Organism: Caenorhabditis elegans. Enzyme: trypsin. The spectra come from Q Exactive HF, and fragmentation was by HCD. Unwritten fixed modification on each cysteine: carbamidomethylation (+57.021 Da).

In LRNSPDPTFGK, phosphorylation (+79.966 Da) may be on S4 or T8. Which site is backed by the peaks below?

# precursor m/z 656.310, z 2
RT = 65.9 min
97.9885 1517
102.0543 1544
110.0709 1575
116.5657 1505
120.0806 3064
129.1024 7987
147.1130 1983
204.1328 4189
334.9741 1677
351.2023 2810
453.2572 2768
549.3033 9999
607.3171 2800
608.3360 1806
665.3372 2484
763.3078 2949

Modified at S4: LRNS(ph)PDPTFGK. The evidence from y5 at 549.3033 and b6 at 763.3078 fits S4 and not T8.

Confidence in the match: firm
Peak assignments: {"549.3033": "y5", "129.1024": "y1-H2O", "204.1328": "y2", "120.0806": "immonium F", "763.3078": "b6", "351.2023": "y3", "607.3171": "precursor-H3PO4 2+", "453.2572": "b4-H3PO4", "665.3372": "b6-H3PO4", "147.1130": "y1"}